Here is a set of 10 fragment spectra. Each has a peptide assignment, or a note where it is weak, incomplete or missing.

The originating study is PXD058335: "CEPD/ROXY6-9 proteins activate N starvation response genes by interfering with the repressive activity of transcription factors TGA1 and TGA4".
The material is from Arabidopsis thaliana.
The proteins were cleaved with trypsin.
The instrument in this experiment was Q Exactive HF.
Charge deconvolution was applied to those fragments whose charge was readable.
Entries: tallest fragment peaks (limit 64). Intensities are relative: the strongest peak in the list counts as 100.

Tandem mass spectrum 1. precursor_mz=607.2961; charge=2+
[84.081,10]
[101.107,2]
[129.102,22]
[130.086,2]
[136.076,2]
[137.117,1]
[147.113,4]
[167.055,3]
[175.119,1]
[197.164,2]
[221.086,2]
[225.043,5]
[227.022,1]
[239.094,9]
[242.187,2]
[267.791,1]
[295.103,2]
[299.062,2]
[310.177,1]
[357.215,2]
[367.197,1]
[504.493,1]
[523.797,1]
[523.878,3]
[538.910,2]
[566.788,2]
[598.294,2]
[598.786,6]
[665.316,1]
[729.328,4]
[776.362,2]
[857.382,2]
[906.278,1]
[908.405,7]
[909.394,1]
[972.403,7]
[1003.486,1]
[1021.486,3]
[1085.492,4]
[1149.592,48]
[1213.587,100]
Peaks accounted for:
147.11	y1 +K
310.18	y2 +Y
367.20	y3 +G
729.33	y7
857.38	y8 +Q
972.40	y9 +D
1085.49	y10 +L
242.19	b2 +KL
357.22	b3 +D
129.10	y1-H2O
130.09	y1-NH3
908.41	y9-CH4SO
1003.49	b10-CH4SO
101.11	a1
598.29	precursor-H2O(2+)
598.79	precursor-NH3(2+)
1213.59	precursor
84.08	imm. K-NH3
136.08	imm. Y
Ranking:
1. KLDQGASM[+15.9949]GYK 0.90
Modifications: oxidation on M8
Formula: C51H84N14O18S
Calculated mass: 1212.5809 Da
Mass error: -2.7 ppm
Explained intensity: 65%
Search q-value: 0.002

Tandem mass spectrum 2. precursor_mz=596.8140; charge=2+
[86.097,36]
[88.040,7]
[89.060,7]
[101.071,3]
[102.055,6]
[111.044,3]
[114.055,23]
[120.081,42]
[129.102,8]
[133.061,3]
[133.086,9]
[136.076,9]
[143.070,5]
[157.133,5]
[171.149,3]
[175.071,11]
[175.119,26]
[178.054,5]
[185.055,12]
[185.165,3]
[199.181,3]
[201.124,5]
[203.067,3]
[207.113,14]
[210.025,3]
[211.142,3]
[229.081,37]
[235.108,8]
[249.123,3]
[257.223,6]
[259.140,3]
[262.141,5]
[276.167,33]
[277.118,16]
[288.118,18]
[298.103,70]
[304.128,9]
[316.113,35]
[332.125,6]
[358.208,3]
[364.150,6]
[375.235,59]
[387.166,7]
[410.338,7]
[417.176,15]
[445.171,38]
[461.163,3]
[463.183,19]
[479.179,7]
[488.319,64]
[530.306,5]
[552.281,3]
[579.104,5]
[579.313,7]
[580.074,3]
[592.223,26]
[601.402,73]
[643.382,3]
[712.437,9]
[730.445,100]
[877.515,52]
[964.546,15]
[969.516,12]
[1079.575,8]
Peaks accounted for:
175.12	y1 +R
276.17	y2 +T
375.24	y3 +V
488.32	y4 +I
601.40	y5 +L
730.45	y6 +E
877.52	y7 +F
964.55	y8 +S
1079.58	y9 +D
114.06	b1 +[+42.0106]-A
229.08	b2 +D
316.11	b3 +S
463.18	b4 +F
592.22	b5 +E
259.14	y2-NH3
358.21	y3-NH3
712.44	y6-H2O
298.10	b3-H2O
445.17	b4-H2O
288.12	a3
175.07	DS-CO internal
185.06	DS-H2O internal
201.12	VT internal
203.07	DS internal
207.11	SF-CO internal
235.11	SF internal
249.12	FE-CO internal
277.12	FE internal
364.15	SFE internal
479.18	DSFE internal
86.10	imm. L/I
88.04	imm. D
102.06	imm. E
120.08	imm. F
Ranking:
1. [+42.0106]-ADSFELIVTR 0.99
Modifications: acetylation on the N-terminus
Formula: C53H85N13O18
Calculated mass: 1191.6136 Da
Mass error: -0.1 ppm
Explained intensity: 84%
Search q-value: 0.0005

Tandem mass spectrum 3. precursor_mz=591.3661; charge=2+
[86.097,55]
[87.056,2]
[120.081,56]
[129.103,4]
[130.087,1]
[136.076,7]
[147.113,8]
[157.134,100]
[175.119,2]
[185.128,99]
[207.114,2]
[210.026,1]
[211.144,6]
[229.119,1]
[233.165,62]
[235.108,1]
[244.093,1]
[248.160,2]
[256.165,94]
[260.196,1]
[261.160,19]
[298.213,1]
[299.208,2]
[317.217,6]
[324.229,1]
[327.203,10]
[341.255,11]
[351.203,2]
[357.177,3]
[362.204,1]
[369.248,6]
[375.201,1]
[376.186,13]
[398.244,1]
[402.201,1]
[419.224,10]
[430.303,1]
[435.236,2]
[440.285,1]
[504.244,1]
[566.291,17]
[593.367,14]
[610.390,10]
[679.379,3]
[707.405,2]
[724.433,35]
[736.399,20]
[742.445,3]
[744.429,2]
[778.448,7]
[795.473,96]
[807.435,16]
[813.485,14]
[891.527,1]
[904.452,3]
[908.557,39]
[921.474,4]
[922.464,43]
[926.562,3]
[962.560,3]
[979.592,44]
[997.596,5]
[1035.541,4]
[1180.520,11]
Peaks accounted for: nothing assigned
Ranking: no reliable match

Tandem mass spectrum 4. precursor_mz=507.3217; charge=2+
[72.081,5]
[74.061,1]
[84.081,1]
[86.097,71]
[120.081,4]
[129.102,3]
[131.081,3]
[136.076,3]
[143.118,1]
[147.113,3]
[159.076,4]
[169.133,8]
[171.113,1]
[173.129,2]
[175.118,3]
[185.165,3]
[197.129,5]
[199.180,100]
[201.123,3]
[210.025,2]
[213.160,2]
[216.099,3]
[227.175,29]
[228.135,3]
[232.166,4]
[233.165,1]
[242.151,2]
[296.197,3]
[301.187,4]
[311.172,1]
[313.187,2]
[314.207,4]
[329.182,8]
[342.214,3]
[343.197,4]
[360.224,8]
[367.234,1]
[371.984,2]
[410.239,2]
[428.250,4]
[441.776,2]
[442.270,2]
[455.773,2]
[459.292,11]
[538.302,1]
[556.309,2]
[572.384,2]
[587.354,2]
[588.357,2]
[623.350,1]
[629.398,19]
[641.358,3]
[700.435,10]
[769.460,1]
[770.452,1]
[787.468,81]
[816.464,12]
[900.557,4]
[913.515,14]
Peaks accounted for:
175.12	y1 +R
587.35	y5
700.44	y6 +I
787.47	y7 +S
900.56	y8 +I
227.18	b2 +LI
314.21	b3 +S
769.46	y7-H2O
441.78	y8-H2O(2+)
442.27	y8-NH3(2+)
296.20	b3-H2O
199.18	a2
173.13	IS-CO internal
201.12	IS internal
86.10	imm. L/I
Ranking:
1. LISIADLIR 0.70

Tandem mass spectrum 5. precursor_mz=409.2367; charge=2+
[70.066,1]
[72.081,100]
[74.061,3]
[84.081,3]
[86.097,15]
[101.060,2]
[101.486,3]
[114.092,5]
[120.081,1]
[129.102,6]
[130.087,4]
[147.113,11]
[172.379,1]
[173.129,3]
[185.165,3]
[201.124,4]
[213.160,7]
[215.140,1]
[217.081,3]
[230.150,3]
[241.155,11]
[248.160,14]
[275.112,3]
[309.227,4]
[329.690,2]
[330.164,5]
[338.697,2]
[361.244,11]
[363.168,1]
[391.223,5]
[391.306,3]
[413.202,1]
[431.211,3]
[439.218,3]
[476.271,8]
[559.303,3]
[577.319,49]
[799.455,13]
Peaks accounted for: nothing assigned
Ranking: unassigned

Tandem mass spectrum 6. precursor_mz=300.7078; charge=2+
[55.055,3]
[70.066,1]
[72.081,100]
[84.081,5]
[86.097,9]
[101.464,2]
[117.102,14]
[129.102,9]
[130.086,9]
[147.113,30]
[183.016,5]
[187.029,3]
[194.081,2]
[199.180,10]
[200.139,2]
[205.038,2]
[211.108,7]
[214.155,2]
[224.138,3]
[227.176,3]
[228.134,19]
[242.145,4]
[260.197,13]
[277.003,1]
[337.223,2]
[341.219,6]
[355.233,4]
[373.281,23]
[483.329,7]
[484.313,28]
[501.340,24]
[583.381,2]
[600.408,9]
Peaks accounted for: nothing assigned
Ranking: no peptide assigned

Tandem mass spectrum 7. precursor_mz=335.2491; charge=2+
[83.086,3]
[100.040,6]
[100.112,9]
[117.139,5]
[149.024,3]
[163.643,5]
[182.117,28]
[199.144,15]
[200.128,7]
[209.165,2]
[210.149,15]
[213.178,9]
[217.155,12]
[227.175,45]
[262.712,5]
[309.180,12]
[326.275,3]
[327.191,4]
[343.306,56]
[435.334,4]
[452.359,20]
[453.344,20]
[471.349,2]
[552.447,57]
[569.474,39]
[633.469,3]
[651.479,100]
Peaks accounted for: nothing assigned
Ranking: no reliable match

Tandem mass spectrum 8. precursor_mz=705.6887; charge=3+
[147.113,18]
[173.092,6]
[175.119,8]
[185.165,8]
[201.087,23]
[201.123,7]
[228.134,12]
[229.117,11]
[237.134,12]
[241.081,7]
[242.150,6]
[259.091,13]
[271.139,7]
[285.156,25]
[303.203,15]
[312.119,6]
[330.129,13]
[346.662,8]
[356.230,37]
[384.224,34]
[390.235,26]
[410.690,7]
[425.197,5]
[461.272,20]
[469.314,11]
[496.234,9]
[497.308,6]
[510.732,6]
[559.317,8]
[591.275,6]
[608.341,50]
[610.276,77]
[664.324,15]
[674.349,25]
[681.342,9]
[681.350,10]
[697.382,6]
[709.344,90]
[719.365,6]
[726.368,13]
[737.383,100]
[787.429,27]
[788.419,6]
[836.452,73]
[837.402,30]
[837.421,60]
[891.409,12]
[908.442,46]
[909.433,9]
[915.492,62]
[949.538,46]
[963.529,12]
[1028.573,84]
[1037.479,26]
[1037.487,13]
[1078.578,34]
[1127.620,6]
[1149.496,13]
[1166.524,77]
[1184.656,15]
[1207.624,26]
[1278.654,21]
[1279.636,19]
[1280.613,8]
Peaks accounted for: nothing assigned
Ranking: unidentified

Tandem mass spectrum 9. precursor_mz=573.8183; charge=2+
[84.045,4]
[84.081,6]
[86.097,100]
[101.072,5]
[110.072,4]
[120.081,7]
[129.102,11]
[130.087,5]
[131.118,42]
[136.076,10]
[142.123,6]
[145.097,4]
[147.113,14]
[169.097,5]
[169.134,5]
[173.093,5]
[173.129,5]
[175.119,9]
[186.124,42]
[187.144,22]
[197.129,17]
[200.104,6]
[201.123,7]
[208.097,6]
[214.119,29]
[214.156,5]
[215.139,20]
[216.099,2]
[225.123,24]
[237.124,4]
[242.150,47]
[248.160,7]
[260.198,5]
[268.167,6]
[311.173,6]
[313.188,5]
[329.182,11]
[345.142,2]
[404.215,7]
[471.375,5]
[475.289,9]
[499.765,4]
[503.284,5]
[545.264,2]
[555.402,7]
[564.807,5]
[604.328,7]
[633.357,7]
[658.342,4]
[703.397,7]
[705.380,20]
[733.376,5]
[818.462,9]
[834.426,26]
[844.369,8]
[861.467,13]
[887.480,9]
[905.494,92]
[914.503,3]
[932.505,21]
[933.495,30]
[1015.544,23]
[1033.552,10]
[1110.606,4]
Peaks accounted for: nothing assigned
Ranking: no reliable match

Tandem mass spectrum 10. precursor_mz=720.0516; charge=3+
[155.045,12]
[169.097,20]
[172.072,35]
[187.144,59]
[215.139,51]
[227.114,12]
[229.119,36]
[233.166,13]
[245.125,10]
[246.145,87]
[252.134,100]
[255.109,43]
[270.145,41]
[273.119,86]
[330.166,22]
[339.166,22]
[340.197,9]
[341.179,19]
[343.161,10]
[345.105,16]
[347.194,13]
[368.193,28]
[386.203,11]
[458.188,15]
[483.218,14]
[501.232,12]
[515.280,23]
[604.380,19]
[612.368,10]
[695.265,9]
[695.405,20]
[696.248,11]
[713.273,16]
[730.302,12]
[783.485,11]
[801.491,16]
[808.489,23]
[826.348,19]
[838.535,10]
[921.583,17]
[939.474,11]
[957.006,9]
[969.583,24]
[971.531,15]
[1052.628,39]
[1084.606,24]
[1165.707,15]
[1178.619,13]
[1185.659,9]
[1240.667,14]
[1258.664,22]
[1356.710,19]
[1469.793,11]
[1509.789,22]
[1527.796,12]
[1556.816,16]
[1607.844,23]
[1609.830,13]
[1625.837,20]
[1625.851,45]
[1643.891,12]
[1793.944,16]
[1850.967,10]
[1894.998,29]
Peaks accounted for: nothing assigned
Ranking: none found